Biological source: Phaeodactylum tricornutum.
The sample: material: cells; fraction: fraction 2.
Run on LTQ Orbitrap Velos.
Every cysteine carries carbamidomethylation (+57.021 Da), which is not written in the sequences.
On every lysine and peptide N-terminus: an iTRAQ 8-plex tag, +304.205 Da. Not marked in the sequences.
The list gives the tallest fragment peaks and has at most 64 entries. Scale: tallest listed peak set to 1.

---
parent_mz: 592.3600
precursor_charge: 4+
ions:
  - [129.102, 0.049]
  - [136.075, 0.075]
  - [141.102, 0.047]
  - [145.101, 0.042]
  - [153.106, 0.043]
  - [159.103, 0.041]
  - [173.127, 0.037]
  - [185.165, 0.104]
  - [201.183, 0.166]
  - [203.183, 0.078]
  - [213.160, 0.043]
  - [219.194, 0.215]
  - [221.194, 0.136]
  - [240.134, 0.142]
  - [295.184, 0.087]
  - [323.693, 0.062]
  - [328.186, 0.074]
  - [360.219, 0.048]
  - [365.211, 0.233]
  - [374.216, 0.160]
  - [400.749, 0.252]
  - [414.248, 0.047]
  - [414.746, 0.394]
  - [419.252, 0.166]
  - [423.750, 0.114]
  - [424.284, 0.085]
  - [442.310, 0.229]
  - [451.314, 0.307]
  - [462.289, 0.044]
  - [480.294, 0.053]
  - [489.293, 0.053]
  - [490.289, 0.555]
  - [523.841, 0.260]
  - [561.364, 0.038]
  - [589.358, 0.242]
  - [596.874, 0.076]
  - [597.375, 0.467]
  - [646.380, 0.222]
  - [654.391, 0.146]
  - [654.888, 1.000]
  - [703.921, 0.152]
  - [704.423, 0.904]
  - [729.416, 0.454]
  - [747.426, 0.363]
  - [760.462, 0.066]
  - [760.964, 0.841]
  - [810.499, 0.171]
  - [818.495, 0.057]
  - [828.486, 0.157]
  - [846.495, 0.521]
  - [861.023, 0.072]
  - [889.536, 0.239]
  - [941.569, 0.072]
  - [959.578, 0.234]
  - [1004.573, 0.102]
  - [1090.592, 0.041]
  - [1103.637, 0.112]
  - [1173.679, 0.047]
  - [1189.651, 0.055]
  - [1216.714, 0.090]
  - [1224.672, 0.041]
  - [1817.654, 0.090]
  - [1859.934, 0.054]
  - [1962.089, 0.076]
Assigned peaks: Y immonium (136.075); internal VL-CO (185.165); internal VL (213.160); internal LVD (328.186); b1 (419.252); y2 2+ (442.310); y1 (451.314); b2 (490.289); y3 2+ (523.841); a3 (561.364); b3 (589.358); y4 2+ (597.375); b4 (646.380); y5 2+ (654.888); y6 2+ (704.423); b5-H2O (729.416); b5 (747.426); y7 2+ (760.964); y8 2+ (810.499); a6 (818.495); b6-H2O (828.486); b6 (846.495); y9 2+ (861.023); y10 2+ (889.536); b7-H2O (941.569); b7 (959.578); b9 (1173.679)
Plausible peptides:
- NAVGTVLVDFYKK [confident, 99%]
Modifications: only the fixed ones
Precursor mass error: -1.2 ppm
Matched intensity: 68%
Bonds covered: 12 of 12
Neutral mass: 2365.411 Da
Order not fixed by the main ion series: none